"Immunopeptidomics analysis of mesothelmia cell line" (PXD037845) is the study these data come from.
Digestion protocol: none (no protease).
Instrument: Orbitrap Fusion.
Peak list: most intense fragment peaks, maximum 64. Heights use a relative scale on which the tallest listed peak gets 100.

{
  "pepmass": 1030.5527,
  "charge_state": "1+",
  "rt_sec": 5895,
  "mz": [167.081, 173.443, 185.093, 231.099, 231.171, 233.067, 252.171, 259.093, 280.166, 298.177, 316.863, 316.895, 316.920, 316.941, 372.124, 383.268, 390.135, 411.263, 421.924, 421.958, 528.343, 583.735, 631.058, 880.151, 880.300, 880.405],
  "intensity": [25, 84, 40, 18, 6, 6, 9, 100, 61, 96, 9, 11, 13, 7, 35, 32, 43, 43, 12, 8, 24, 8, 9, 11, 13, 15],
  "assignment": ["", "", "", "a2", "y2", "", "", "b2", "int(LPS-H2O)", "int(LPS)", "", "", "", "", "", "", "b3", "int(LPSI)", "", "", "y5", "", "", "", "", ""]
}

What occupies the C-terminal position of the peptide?
Valine, written V.

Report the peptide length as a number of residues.
It contains 9 residues.

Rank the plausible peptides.
EEMLPSILV (0.95)

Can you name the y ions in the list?
y2 and y5.

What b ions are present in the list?
b2 and b3.

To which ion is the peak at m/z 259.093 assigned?
mz=259.093; ion=b2; description=the first 2 residues (EE), charge 1+